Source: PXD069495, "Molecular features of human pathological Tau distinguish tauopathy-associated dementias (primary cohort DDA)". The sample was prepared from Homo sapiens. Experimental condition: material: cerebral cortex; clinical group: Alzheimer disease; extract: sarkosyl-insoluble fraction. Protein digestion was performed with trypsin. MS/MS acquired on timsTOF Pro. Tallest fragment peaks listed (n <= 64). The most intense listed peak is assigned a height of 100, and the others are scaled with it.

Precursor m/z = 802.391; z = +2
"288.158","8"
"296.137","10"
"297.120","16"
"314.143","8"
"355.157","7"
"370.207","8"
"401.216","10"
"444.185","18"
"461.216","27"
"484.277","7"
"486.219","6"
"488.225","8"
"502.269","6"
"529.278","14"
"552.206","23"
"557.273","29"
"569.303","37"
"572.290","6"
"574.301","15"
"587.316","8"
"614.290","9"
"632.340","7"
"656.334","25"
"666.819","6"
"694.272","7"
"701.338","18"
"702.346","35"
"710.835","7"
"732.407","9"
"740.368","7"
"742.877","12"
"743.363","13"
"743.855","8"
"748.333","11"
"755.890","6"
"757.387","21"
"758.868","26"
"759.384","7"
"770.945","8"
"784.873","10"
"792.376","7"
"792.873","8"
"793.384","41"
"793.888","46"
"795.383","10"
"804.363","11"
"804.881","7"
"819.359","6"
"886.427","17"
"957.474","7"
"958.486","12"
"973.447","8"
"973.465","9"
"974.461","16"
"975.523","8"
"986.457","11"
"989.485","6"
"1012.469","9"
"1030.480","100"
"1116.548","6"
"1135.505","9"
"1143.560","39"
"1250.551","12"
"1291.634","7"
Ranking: {"QGQFLGSETSPAPER": "99%"}
PTMs: none
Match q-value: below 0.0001
Identified fragments: y10 = 1030.480, parent-NH3(2+) = 793.888, parent-H2O(2+) = 793.384, y11 = 1143.560, y5 = 569.303, b5-NH3 = 557.273, b4 = 461.216, y6 = 656.334, y7 = 757.387, b4-NH3 = 444.185, b7-NH3 = 701.338, y8 = 886.427, b3-NH3 = 297.120, b5 = 574.301, b3-H2O = 296.137, y3 = 401.216, y9 = 973.465, y10-H2O = 1012.469, b6-NH3 = 614.290, b3 = 314.143, y7-NH3 = 740.368, y11(2+) = 572.290